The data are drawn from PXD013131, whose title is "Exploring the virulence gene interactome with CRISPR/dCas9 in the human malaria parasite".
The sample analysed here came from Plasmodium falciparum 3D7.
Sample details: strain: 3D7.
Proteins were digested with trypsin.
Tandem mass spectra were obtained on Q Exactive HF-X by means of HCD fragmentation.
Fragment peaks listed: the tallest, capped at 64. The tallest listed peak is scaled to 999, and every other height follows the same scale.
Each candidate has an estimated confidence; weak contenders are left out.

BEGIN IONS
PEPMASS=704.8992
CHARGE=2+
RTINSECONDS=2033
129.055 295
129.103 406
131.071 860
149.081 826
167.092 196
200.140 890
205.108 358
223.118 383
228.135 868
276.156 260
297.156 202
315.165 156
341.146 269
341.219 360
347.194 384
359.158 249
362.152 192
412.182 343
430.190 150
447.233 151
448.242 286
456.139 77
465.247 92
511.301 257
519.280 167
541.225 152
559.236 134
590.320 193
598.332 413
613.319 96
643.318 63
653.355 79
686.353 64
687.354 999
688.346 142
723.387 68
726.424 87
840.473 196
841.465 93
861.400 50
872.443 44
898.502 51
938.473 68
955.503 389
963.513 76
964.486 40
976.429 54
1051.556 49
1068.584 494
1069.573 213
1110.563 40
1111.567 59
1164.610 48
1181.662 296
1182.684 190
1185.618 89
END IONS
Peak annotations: a2 200.140, b2 228.135, y10 1068.584, y6 598.332, y9 955.503, b3 341.219, y11 1181.662, y5 511.301, y8 840.473, y7 726.424, y9-NH3 938.473, b8 898.502, y10-NH3 1051.556
Proposed peptide: NIILDNKSPAPAR (99%)
Modifications: none; Calculated mass: 1407.7834 Da; Precursor mass error: +0.3 ppm; Intensity explained: 32%; Cleavages seen: 7 of 12; From protein: 60S acidic ribosomal protein P0 (PF3D7_1130200, Q8II61); Position in protein: 100-112; Neutral mass: 1407.784 Da; Order taken from the database: N1-I2, P9-R13